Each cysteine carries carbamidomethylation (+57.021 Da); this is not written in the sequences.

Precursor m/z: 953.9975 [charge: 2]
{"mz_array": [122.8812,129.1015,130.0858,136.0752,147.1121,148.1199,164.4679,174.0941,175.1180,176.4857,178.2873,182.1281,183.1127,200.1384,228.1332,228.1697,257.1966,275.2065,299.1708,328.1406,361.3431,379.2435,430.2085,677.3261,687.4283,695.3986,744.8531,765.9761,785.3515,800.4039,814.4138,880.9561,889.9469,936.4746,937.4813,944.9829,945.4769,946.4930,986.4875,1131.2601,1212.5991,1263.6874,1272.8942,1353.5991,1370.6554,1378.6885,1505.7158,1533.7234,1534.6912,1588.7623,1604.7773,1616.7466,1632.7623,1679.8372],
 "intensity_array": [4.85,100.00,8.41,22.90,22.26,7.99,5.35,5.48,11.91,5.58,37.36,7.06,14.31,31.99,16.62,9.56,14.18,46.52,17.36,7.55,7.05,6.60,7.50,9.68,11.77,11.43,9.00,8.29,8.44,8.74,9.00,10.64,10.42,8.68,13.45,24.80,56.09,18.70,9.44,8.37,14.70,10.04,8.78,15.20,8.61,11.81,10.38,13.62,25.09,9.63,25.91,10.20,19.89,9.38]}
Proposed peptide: QVAMVDRWPETGYVKK
How sure: secure
PTMs: none; Molecular formula: C86H135N23O24S; Calculated mass: 1905.9771 Da; Mass error: +1.8 ppm; Cleavages seen: 12 of 15; Protein match: Meiosis-expressed gene 1 protein (Meig1, Q61845); Position in protein: 43-58; Taxon: Mus musculus; Precursor neutral mass: 1905.980 Da; Residues the ladder does not order: Q1-V2, P9-E10, T11-G12
Annotation: 129.10 y1-H2O, 945.48 p-NH3++, 275.21 y2, 200.14 a2, 1604.78 a14, 944.98 p-H2O++, 136.08 imm(Y), 147.11 y1, 1632.76 b14, 299.17 b3, 228.13 b2, 1353.60 b12-NH3, 1212.60 b10, 257.20 y2-H2O, 1533.72 b13, 1378.69 y11, 695.40 y6, 880.96 b15++, 1505.72 a13, 1263.69 y10, 677.33 b12-NH3++, 228.17 VK internal, 986.49 b8, 1679.84 y14, 800.40 b7, 1370.66 b12, 130.09 y1-NH3, 430.21 b4

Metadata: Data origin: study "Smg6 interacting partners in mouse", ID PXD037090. Origin (species): Mus musculus. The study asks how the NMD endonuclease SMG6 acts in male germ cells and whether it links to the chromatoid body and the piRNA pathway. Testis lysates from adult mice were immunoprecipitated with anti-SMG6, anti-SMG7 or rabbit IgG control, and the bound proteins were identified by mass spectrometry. Conditions of this sample: material: chromatoid body from testis; genotype: Smg6 germ-cell conditional knockout (Ngn3-Cre); extract: DDX4 immunoprecipitation (chromatoid body isolation). Protein cleavage by trypsin. Fragmentation by HCD; spectra measured on LTQ Orbitrap Elite.